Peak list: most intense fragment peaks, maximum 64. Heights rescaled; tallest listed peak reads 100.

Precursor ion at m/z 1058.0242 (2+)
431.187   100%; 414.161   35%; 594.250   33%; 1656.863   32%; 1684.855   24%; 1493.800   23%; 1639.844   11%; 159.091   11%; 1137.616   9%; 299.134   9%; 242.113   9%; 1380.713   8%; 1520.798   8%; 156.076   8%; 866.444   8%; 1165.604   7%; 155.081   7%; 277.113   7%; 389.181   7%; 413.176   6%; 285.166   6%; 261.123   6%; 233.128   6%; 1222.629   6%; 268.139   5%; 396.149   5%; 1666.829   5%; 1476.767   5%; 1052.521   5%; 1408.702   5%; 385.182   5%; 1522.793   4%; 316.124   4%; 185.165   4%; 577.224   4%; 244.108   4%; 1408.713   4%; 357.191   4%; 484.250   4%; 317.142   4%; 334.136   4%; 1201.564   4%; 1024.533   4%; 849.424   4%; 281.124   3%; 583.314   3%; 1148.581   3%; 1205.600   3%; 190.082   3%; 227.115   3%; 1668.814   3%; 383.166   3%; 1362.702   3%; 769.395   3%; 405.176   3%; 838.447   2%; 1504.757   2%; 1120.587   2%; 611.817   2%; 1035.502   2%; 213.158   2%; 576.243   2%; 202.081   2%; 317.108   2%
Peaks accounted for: internal PG at 155.081; imm(W) at 159.091; y2 at 190.082; internal GSG at 202.081; internal YP-CO at 233.128; internal PGS at 242.113; internal GW at 244.108; internal YP at 261.123; b2-NH3 at 268.139; y3 at 277.113; b2 at 285.166; internal PGSG at 299.134; y4-H2O at 316.124; y4-NH3 at 317.108; y4 at 334.136; internal WIG at 357.191; internal YPGS at 405.176; y5-H2O at 413.176; y5-NH3 at 414.161; y5 at 431.187; y6-H2O at 576.243; y6-NH3 at 577.224; b10^2+ at 583.314; y6 at 594.250; b11^2+ at 611.817; a8 at 838.447; b8-NH3 at 849.424; b8 at 866.444; a9 at 1024.533; b9-NH3 at 1035.502; b9 at 1052.521; a10 at 1137.616; b10-NH3 at 1148.581; b10 at 1165.604; b11-NH3 at 1205.600; b11 at 1222.629; a12 at 1380.713; b12 at 1408.713; b13-NH3 at 1504.757; a14 at 1656.863; b14-H2O at 1666.829; b14 at 1684.855
Possible sequences:
1. QRPGQGLEWIGWIYPGSGN [almost certain, 99%]
PTMs: none
Theoretical neutral mass: 2114.0334 Da
Error: +0.2 ppm
Bonds covered: 11 of 18
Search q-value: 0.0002
Neutral mass: 2114.034 Da
Termini: one end was not made by the enzyme

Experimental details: Sample origin: Mus musculus. Recorded for this sample: strain: C57BL/6J; material: testis; time: 8 weeks of age; extract: calmodulin immunoprecipitation eluate. Protease: trypsin. Data acquired on Q Exactive HF. Fragments with a clear isotope pattern were recalculated as singly charged ions.